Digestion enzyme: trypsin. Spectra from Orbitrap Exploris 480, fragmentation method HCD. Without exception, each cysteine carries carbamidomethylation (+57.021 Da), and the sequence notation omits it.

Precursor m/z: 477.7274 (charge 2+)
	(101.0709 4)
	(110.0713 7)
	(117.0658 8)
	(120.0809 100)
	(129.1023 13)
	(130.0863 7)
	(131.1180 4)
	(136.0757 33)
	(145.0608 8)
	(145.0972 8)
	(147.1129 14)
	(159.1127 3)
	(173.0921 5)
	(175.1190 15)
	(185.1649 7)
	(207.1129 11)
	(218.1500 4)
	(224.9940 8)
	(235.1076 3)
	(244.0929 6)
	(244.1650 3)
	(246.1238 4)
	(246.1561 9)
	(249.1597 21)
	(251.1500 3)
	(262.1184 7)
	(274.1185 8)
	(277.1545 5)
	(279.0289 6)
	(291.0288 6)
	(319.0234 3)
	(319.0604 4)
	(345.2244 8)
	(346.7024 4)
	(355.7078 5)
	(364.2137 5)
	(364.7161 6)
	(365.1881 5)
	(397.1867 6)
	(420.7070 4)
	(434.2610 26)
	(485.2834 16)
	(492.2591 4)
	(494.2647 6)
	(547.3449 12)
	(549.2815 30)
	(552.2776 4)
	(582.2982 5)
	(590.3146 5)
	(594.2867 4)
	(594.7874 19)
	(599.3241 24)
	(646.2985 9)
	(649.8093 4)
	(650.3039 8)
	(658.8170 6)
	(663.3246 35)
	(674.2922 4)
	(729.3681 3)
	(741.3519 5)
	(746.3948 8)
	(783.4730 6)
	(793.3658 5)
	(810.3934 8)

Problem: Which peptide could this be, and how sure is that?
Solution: GSFNGM[+15.9949]VAR
Confidence in the match: 0.99

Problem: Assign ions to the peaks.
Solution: {"117.07": "a2", "120.08": "imm(F)", "145.06": "b2", "175.12": "y1", "246.16": "y2", "274.12": "b3-18", "345.22": "y3", "397.19": "y7-17^2", "485.28": "y5-64", "492.26": "y4", "549.28": "y5", "599.32": "y6-64", "646.30": "y6-17", "663.32": "y6", "746.39": "y7-64", "793.37": "y7-17", "810.39": "y7"}